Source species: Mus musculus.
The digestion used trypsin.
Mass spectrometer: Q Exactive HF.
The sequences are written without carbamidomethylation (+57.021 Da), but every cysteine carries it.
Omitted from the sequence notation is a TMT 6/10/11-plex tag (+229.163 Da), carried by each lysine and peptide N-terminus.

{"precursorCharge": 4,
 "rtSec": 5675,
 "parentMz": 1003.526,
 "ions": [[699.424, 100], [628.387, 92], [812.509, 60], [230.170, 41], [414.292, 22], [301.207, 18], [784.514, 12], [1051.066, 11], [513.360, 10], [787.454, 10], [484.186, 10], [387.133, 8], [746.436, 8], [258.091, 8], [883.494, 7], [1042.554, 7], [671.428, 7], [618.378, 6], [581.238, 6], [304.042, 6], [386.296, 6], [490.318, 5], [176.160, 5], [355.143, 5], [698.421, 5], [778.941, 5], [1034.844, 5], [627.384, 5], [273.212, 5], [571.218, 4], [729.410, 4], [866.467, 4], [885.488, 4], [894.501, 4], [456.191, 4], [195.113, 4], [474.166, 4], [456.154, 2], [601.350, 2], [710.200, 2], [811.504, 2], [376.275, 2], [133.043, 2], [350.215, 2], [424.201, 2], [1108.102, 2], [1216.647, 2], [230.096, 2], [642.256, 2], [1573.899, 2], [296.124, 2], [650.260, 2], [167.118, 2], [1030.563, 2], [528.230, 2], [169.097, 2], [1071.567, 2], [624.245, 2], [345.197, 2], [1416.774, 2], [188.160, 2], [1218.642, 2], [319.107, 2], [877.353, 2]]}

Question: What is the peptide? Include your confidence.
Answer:
1) AIVDALPPPCESACSLPTDVDKWFHQQKN [99%]

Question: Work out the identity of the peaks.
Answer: C(cam) immonium 133.043, PP-CO internal 167.118, PP internal 195.113, PC-CO internal 230.096, intact tag 230.170, PC internal 258.091, a1 273.212, b1 301.207, SAC internal 319.107, PPC internal 355.143, a2 386.296, PCE internal 387.133, b2 414.292, PCES internal 474.166, PPCE internal 484.186, y2 490.318, b3 513.360, PTDVD internal 528.230, PPCES internal 571.218, PPPCE internal 581.238, y3-NH3 601.350, y3 618.378, b4 628.387, PPCESA internal 642.256, a5 671.428, b5 699.424, y4-NH3 729.410, y4 746.436, y8-NH3^2+ 778.941, a6 784.514, y8^2+ 787.454, b6 812.509, y5-NH3 866.467, y5 883.494, PTDVDK internal 885.488, y10^2+ 894.501, y6 1030.563, y22^3+ 1034.844, y13-NH3^2+ 1042.554, y13^2+ 1051.066, y7 1216.647, y8 1573.899

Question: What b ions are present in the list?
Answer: b1, b2, b3, b4, b5 and b6.

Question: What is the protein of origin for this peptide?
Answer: Inorganic pyrophosphatase (Ppa1, Q9D819), residues 261 to 289.

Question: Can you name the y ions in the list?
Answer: y2, y3, y4, y5, y6, y7, y8, y10, y13 and y22.